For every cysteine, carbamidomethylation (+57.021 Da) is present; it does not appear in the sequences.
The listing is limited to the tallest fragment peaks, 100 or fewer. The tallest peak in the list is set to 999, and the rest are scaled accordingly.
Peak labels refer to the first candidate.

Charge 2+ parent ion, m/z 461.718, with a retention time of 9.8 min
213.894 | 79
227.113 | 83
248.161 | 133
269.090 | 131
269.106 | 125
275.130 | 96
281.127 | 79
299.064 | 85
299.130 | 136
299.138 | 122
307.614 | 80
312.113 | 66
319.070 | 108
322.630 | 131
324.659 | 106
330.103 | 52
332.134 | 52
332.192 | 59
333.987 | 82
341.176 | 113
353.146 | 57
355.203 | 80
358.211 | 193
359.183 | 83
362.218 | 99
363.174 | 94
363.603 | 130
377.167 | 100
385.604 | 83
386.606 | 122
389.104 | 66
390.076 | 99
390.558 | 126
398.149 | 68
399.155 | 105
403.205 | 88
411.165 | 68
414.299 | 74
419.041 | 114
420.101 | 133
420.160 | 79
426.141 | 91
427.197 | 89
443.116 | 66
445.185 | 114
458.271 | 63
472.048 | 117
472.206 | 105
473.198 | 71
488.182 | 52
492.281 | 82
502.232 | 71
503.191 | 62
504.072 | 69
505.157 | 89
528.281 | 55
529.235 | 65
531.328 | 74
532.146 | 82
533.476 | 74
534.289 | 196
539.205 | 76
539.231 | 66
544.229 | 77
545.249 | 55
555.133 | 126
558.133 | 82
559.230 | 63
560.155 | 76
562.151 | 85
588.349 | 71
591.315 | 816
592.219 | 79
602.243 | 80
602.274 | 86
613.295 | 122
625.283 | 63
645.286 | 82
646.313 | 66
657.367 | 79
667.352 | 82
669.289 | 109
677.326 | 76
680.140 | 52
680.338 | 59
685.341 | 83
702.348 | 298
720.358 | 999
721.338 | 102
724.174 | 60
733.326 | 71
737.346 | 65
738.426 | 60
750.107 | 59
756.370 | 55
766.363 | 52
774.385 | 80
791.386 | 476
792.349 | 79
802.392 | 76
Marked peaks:
m/z 248.161: y2 +TK
m/z 534.289: y5 +SAQ
m/z 591.315: y6 +G
m/z 720.358: y7 +E
m/z 791.386: y8 +A
m/z 358.211: y3-H2O
m/z 702.348: y7-H2O
Likeliest peptide: MAEGSAQTK 99%
Mods: none
Theoretical neutral mass: 921.4226 Da
Backbone bonds with an ion: 5 of 8
Source protein: UvrABC system protein C (uvrC, Q9A4F3)
Taxon: Caulobacter vibrioides
Residues the ladder does not order: S5-Q7, T8-K9

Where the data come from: The sample originates from Caulobacter vibrioides NA1000. Recorded for this sample: strain: NA1000; material: whole cells. The digest was prepared with trypsin. Mass spectrometer used: timsTOF Pro.